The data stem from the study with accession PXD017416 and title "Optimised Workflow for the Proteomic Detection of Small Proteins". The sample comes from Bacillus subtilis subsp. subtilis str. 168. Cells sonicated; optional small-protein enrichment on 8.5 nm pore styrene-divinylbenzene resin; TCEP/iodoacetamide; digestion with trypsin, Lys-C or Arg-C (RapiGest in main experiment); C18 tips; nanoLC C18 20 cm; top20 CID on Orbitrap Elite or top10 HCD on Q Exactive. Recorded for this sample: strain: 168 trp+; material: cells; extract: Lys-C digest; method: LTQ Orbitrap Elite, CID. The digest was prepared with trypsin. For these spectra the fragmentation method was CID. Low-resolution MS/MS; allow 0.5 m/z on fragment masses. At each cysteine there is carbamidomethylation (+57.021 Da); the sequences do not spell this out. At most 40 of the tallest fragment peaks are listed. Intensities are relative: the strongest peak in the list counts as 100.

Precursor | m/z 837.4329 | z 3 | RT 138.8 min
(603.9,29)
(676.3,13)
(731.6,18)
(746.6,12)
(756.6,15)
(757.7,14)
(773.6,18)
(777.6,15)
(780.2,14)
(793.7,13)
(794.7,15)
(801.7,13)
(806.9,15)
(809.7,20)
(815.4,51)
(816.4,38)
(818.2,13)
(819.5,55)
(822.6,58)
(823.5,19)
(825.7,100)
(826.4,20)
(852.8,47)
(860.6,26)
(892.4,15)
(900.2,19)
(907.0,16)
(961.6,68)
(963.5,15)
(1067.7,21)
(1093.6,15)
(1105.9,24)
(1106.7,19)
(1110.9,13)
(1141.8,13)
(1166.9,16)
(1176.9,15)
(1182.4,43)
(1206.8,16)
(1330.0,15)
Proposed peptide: (+43.01)-SYLSSIERNLQTNPSIQFLEK
Match probability: 35%
Other possibilities: none of these (65%)
Observed mass: 2509.277 Da
Fragment ions:
m/z 777.6: y6
m/z 961.6: y8
m/z 1176.9: y10
m/z 1093.6: b9
m/z 1206.8: b10
m/z 603.9: b10++